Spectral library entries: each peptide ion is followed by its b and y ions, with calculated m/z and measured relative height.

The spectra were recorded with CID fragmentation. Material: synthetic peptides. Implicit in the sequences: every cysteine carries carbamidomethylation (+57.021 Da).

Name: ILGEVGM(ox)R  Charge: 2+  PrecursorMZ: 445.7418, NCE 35
moz: 175.119, y: 1, ann: y1+
moz: 227.175, y: 29, ann: b2+
moz: 284.197, y: 2, ann: b3+
moz: 332.658, y: 1, ann: y6++
moz: 379.176, y: 14, ann: y3+
moz: 389.200, y: 21, ann: y7++
moz: 413.239, y: 11, ann: b4+
moz: 478.244, y: 12, ann: y4+
moz: 512.308, y: 6, ann: b5+
moz: 607.287, y: 3, ann: y5+
moz: 664.308, y: 100, ann: y6+
moz: 777.392, y: 5, ann: y7+

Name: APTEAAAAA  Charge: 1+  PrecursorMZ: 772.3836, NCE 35
moz: 399.187, y: 9, ann: b4+
moz: 470.225, y: 10, ann: b5+
moz: 541.262, y: 25, ann: b6+
moz: 612.299, y: 58, ann: b7+
moz: 683.336, y: 100, ann: b8+
moz: 701.346, y: 1, ann: y8+

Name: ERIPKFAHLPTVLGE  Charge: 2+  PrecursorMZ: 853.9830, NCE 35
moz: 286.151, y: 5, ann: b2+
moz: 318.166, y: 1, ann: y3+
moz: 399.235, y: 5, ann: b3+
moz: 417.234, y: 2, ann: y4+
moz: 496.288, y: 2, ann: b4+
moz: 518.282, y: 2, ann: y5+
moz: 546.819, y: 7, ann: b9++
moz: 595.346, y: 2, ann: b10++
moz: 606.343, y: 2, ann: y11++
moz: 615.335, y: 50, ann: y6+
moz: 624.383, y: 10, ann: b5+
moz: 645.870, y: 5, ann: b11++
moz: 654.869, y: 1, ann: y12++
moz: 695.404, y: 53, ann: b12++
moz: 711.411, y: 2, ann: y13++
moz: 728.419, y: 18, ann: y7+
moz: 751.946, y: 71, ann: b13++
moz: 771.451, y: 20, ann: b6+
moz: 780.456, y: 28, ann: b14++
moz: 789.462, y: 20, ann: y14++
moz: 842.488, y: 6, ann: b7+
moz: 865.478, y: 6, ann: y8+
moz: 936.515, y: 8, ann: y9+
moz: 979.547, y: 23, ann: b8+
moz: 1083.583, y: 7, ann: y10+
moz: 1092.631, y: 100, ann: b9+
moz: 1189.684, y: 2, ann: b10+
moz: 1290.732, y: 1, ann: b11+
moz: 1308.731, y: 11, ann: y12+
moz: 1389.800, y: 1, ann: b12+
moz: 1421.815, y: 4, ann: y13+

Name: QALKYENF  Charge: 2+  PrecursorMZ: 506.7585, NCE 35
moz: 166.086, y: 41, ann: y1+
moz: 200.103, y: 10, ann: b2+
moz: 221.145, y: 10, ann: b4++
moz: 280.129, y: 44, ann: y2+
moz: 313.187, y: 21, ann: b3+
moz: 350.669, y: 5, ann: y5++
moz: 367.198, y: 3, ann: b6++
moz: 407.211, y: 32, ann: y6++
moz: 409.172, y: 10, ann: y3+
moz: 424.219, y: 100, ann: b7++
moz: 441.282, y: 5, ann: b4+
moz: 442.729, y: 7, ann: y7++
moz: 572.235, y: 49, ann: y4+
moz: 604.345, y: 2, ann: b5+
moz: 700.330, y: 39, ann: y5+
moz: 733.388, y: 11, ann: b6+
moz: 813.414, y: 41, ann: y6+
moz: 847.431, y: 19, ann: b7+
moz: 884.451, y: 3, ann: y7+

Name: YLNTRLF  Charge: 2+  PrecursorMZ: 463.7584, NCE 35
moz: 166.086, y: 6, ann: y1+
moz: 277.155, y: 31, ann: b2+
moz: 279.170, y: 6, ann: y2+
moz: 324.677, y: 2, ann: b5++
moz: 325.685, y: 1, ann: y5++
moz: 381.219, y: 4, ann: b6++
moz: 382.227, y: 2, ann: y6++
moz: 391.198, y: 5, ann: b3+
moz: 435.271, y: 10, ann: y3+
moz: 536.319, y: 11, ann: y4+
moz: 648.346, y: 6, ann: b5+
moz: 650.362, y: 100, ann: y5+
moz: 761.430, y: 15, ann: b6+
moz: 763.446, y: 5, ann: y6+

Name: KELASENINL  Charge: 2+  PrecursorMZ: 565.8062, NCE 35
moz: 246.145, y: 31, ann: y2+
moz: 258.145, y: 3, ann: b2+
moz: 359.229, y: 5, ann: y3+
moz: 371.229, y: 12, ann: b3+
moz: 442.266, y: 28, ann: b4+
moz: 443.237, y: 13, ann: b8++
moz: 473.272, y: 9, ann: y4+
moz: 500.259, y: 100, ann: b9++
moz: 529.298, y: 16, ann: b5+
moz: 602.314, y: 9, ann: y5+
moz: 658.341, y: 15, ann: b6+
moz: 689.346, y: 15, ann: y6+
moz: 760.384, y: 10, ann: y7+
moz: 772.384, y: 13, ann: b7+
moz: 873.468, y: 5, ann: y8+
moz: 885.468, y: 79, ann: b8+
moz: 999.511, y: 14, ann: b9+
moz: 1002.510, y: 1, ann: y9+

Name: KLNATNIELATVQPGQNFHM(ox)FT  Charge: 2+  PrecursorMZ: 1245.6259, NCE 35
moz: 551.228, y: 3, ann: y4+
moz: 642.357, y: 3, ann: b6+
moz: 698.297, y: 2, ann: y5+
moz: 755.441, y: 8, ann: b7+
moz: 812.340, y: 4, ann: y6+
moz: 884.484, y: 8, ann: b8+
moz: 940.398, y: 2, ann: y7+
moz: 970.515, y: 1, ann: b18++
moz: 981.973, y: 1, ann: y17++
moz: 997.420, y: 21, ann: y8+
moz: 1032.496, y: 2, ann: y18++
moz: 1039.045, y: 9, ann: b19++
moz: 1068.605, y: 27, ann: b10+
moz: 1094.472, y: 100, ann: y9+
moz: 1112.563, y: 11, ann: b20++
moz: 1125.036, y: 1, ann: y20++
moz: 1169.652, y: 14, ann: b11+
moz: 1181.578, y: 2, ann: y21++
moz: 1186.097, y: 11, ann: b21++
moz: 1222.531, y: 15, ann: y10+

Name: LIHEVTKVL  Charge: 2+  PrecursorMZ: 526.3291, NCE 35
moz: 227.175, y: 3, ann: b2+
moz: 230.660, y: 1, ann: y4++
moz: 231.170, y: 8, ann: y2+
moz: 359.265, y: 2, ann: y3+
moz: 364.234, y: 10, ann: b3+
moz: 411.248, y: 10, ann: b7++
moz: 413.245, y: 80, ann: y7++
moz: 460.782, y: 100, ann: b8++
moz: 469.787, y: 7, ann: y8++
moz: 493.277, y: 6, ann: b4+
moz: 559.381, y: 5, ann: y5+
moz: 592.345, y: 7, ann: b5+
moz: 688.424, y: 9, ann: y6+
moz: 693.393, y: 7, ann: b6+
moz: 821.488, y: 15, ann: b7+
moz: 825.483, y: 12, ann: y7+
moz: 920.556, y: 6, ann: b8+

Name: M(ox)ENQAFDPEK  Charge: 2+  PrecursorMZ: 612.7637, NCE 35
moz: 276.155, y: 3, ann: y2+
moz: 277.085, y: 13, ann: b2+
moz: 373.208, y: 100, ann: y3+
moz: 391.128, y: 9, ann: b3+
moz: 474.725, y: 3, ann: y8++
moz: 488.235, y: 66, ann: y4+
moz: 519.187, y: 20, ann: b4+
moz: 590.224, y: 24, ann: b5+
moz: 635.304, y: 41, ann: y5+
moz: 706.341, y: 42, ann: y6+
moz: 737.292, y: 25, ann: b6+
moz: 834.399, y: 21, ann: y7+
moz: 852.319, y: 67, ann: b7+
moz: 948.442, y: 45, ann: y8+
moz: 949.372, y: 21, ann: b8+
moz: 1077.485, y: 4, ann: y9+
moz: 1078.415, y: 10, ann: b9+

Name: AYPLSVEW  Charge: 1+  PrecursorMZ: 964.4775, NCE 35
moz: 332.160, y: 2, ann: b3+
moz: 445.245, y: 3, ann: b4+
moz: 520.240, y: 3, ann: y4+
moz: 532.277, y: 11, ann: b5+
moz: 631.345, y: 28, ann: b6+
moz: 730.377, y: 100, ann: y6+
moz: 760.388, y: 50, ann: b7+